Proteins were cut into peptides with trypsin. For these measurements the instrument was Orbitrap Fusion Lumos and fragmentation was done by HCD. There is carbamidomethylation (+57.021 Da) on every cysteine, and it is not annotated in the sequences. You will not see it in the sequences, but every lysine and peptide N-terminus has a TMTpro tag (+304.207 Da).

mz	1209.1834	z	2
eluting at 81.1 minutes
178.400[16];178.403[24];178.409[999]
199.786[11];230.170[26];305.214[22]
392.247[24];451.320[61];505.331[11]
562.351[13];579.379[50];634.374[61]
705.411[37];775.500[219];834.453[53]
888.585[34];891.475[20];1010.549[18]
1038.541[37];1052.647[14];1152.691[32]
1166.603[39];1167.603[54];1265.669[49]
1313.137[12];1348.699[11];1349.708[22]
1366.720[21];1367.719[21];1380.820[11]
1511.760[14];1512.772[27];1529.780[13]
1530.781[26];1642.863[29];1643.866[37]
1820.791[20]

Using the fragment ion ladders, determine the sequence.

Precursor: m/z 1209.1834; charge: 2+; neutral mass: 2416.352 Da.

y series, C-terminal end first, starting from the mass of water plus a proton (19.018):
y1 451.320: +432.302 = K(+304.21)
y2 579.379: +128.059 = Q
y4 775.500: +196.121 = possibly P + V (order not shown)
y5 888.585: +113.085 = L/I
y7 1152.691: +264.106 = possibly T + Y (order not shown)
What remains between the final y ion and the whole peptide (MH+)? 1264.67 = an unresolved gap

Stepping through the b ions from the N-terminus, beginning from a proton (1.007):
b1 392.247: +391.240 = S with the terminal +304.21
b2 505.331: +113.084 = L/I
b3 634.374: +129.043 = E
b4 705.411: +71.037 = A
b5 834.453: +129.042 = E
b6 891.475: +57.022 = G
b7 1038.541: +147.066 = F
b8 1166.603: +128.062 = Q
b9 1265.669: +99.066 = V
b10 1366.720: +101.051 = T
b11 1529.780: +163.060 = Y
b12 1642.863: +113.083 = L/I

Result: SLEAEGFQVTYL<196.121>QK, incomplete where a mass is shown. Leu and Ile weigh the same, so both are written L.

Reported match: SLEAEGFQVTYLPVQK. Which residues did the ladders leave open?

PV accounts for the 196.121 gap (calc. 196.121).
Total: 2416.350 Da calculated, 2416.352 Da from the precursor.

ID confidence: confident
Annotation:
  305.214 whole tag
  392.247 b1
  451.320 y1
  505.331 b2
  562.351 y2-NH3
  579.379 y2
  634.374 b3
  705.411 b4
  775.500 y4
  834.453 b5
  888.585 y5
  891.475 b6
  1010.549 a7
  1038.541 b7
  1152.691 y7
  1166.603 b8
  1167.603 b8 iso1
  1265.669 b9
  1348.699 b10-H2O
  1366.720 b10
  1367.719 b10 iso1
  1511.760 b11-H2O
  1529.780 b11
  1642.863 b12
  1643.866 b12 iso1